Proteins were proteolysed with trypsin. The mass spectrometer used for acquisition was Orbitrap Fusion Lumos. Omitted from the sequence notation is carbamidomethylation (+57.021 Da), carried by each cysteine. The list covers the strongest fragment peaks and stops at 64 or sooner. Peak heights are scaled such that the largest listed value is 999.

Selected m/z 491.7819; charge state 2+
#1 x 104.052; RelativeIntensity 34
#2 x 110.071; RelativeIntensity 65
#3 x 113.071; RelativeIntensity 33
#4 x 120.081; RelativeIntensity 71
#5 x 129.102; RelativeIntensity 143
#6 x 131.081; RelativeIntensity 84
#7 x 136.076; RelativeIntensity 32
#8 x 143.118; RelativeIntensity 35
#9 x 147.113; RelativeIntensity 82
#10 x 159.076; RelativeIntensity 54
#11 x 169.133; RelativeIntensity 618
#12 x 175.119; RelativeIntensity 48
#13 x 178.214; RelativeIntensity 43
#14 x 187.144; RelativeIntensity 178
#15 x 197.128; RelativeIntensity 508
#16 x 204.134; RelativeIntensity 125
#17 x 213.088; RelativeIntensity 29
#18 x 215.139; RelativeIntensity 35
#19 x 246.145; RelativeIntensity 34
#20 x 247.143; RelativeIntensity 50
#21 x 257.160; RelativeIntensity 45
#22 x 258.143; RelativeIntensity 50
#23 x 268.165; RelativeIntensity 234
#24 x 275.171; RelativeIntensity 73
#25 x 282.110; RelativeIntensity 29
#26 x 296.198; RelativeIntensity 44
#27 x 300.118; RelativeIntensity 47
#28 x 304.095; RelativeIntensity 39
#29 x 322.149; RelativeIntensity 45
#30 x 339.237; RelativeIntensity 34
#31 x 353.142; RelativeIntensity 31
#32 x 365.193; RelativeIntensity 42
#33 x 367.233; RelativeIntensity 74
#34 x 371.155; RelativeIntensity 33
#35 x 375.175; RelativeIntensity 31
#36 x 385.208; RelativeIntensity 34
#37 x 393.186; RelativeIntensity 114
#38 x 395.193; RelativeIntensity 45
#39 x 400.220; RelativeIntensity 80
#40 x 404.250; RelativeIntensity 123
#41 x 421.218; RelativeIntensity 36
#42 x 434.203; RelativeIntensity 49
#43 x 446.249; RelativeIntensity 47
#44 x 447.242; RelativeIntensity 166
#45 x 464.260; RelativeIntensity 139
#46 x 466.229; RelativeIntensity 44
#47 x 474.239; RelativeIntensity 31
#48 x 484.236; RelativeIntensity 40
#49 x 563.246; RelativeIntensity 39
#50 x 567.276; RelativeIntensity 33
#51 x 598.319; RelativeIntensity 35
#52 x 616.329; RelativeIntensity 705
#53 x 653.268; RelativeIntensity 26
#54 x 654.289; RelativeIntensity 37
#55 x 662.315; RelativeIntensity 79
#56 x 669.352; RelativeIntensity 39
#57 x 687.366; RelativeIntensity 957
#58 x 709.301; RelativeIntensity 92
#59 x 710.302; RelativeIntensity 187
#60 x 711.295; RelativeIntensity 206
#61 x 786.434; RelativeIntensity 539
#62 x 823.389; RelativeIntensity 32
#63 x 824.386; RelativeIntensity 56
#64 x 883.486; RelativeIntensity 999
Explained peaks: 129.10 = y1-H2O, 147.11 = y1, 169.13 = a2, 197.13 = b2, 204.13 = y2, 213.09 = PD internal, 258.14 = SIG internal, 268.17 = PVA internal, 282.11 = PDS-H2O internal, 296.20 = b3, 300.12 = PDS internal, 339.24 = a4, 367.23 = b4, 371.16 = APDS internal, 385.21 = y8-NH3++, 404.25 = y4, 567.28 = PVAPDS internal, 598.32 = y6-H2O, 616.33 = y6, 669.35 = y7-H2O, 687.37 = y7, 786.43 = y8, 883.49 = y9
Peptide call: VPVAPDSIGK - 99%
Modified residues: none
Calculated mass: 981.5495 Da
Precursor mass error: -0.3 ppm
Explained intensity: 68%
Bond coverage: 7 of 9
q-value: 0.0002
Precursor neutral mass: 981.549 Da